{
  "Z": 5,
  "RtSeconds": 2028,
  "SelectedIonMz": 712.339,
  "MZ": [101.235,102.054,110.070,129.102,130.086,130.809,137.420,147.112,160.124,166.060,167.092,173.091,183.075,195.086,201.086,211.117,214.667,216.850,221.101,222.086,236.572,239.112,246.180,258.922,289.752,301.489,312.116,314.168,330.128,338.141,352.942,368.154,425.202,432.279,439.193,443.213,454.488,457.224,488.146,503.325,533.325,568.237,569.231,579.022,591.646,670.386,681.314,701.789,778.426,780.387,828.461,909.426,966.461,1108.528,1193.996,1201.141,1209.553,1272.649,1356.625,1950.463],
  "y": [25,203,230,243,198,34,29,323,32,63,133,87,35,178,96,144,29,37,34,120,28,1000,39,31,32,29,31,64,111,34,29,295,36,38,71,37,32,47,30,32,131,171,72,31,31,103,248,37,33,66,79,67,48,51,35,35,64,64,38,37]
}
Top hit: THEAEIVEGENHTYC[Carbamidomethyl]IRFVPAEM[Oxidation]GTHTVSVK (99%)
Modifications: carbamidomethylation on C15 and oxidation on M23
Bond coverage: 16 of 30
Protein: Filamin-A (FLNA, P21333)
Residues: 2185-2215
Precursor neutral mass: 3556.659 Da
Fragment matches:
102.054 → immonium E
110.070 → immonium H
129.102 → y1-H2O
130.086 → y1-NH3
147.112 → y1
173.091 → int. EA-CO
183.075 → int. EA-H2O
201.086 → int. EA
211.117 → a2
221.101 → b2-H2O
239.112 → b2
246.180 → y2
312.116 → int. EAE-H2O
314.168 → int. AEI
330.128 → int. EAE
368.154 → b3
432.279 → y4
439.193 → b4
443.213 → int. EAEI
533.325 → y5
568.237 → b5
670.386 → y6
681.314 → b6
780.387 → b7
828.461 → y8
909.426 → b8
966.461 → b9
1209.553 → b11
1272.649 → y12
1356.625 → b23-H2O++

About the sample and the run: This one is from Homo sapiens. For digestion, trypsin was used. Which fragmentation method? HCD.